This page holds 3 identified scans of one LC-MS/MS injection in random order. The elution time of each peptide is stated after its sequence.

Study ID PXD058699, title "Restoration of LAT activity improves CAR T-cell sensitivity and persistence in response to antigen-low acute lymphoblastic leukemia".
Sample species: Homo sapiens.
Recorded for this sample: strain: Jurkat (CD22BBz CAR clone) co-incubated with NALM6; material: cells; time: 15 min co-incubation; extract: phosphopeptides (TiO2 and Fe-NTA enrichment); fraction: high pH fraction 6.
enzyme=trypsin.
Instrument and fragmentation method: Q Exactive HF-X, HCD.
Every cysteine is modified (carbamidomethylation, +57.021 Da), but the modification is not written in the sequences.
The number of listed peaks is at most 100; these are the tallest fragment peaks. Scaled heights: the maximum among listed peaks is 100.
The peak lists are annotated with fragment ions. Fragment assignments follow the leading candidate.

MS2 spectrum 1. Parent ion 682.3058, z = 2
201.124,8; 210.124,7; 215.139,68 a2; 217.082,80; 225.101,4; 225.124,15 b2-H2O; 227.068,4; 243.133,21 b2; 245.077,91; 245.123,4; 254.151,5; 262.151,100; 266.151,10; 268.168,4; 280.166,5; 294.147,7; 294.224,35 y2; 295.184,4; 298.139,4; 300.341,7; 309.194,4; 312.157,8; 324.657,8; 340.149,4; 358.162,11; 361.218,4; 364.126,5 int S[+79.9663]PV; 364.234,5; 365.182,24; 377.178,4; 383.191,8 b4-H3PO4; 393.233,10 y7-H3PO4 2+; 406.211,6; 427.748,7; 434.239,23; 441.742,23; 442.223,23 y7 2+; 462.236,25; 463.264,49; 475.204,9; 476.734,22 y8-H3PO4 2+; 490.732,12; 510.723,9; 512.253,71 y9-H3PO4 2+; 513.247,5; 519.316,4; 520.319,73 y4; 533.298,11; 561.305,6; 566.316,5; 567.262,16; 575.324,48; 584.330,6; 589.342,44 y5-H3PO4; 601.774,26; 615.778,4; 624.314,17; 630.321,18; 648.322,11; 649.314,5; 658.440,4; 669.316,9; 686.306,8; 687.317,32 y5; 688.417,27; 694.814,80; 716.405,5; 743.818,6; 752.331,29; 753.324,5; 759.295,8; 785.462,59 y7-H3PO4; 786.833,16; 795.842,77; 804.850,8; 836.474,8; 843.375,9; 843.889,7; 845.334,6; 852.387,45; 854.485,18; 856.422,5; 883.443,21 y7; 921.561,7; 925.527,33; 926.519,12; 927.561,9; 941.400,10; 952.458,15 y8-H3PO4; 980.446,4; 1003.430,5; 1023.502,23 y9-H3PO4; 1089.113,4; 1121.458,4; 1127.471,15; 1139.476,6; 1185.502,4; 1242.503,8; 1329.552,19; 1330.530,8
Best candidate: ELAS[+79.9663]PVS[+79.9663]PELR[+6.0201]
Probability correct: 99%
RT: 75.2 min

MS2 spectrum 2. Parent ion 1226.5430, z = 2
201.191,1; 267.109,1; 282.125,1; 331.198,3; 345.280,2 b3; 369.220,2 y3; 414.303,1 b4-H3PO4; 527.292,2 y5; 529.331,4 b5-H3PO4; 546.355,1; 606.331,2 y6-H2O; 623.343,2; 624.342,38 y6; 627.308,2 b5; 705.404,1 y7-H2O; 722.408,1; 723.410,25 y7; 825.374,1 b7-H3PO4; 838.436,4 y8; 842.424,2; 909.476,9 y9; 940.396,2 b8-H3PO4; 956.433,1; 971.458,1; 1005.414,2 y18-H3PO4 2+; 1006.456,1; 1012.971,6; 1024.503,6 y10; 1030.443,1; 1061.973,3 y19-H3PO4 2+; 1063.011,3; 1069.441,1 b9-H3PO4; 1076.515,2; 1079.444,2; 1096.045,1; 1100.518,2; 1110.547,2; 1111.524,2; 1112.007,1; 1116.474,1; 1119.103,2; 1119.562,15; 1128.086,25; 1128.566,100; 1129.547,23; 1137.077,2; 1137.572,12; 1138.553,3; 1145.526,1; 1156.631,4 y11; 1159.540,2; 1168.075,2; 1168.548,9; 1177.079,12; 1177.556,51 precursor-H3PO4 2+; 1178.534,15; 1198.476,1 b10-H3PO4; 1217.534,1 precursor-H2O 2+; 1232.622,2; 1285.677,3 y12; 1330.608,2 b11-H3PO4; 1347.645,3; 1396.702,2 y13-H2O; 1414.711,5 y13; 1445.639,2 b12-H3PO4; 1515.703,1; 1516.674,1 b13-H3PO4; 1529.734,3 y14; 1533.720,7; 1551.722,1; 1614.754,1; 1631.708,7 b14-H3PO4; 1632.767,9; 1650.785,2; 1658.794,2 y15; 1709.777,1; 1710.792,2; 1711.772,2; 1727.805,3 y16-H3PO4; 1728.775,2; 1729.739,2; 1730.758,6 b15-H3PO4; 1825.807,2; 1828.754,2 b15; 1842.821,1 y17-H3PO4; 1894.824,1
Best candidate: K[+4.0251]VLS[+79.9663]DS[+79.9663]EDEEK[+4.0251]DADVPGTSTR[+6.0201]
Probability correct: 99%
RT: 49.9 min

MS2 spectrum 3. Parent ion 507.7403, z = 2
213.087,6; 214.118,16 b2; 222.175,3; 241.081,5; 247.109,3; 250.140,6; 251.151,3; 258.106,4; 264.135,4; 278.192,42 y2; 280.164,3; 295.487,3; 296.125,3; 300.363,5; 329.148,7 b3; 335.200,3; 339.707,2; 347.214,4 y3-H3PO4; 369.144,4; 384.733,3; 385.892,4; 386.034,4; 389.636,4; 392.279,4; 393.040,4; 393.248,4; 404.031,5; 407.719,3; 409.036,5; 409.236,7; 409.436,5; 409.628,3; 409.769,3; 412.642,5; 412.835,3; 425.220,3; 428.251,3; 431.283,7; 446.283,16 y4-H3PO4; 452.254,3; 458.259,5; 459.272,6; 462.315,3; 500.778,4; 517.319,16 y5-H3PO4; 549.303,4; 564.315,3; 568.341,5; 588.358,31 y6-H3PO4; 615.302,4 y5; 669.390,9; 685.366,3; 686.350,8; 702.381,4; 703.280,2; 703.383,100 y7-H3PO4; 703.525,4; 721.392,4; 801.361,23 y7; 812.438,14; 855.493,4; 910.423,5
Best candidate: NVDAAVS[+79.9663]PR[+6.0201]
Probability correct: 99%
RT: 23.6 min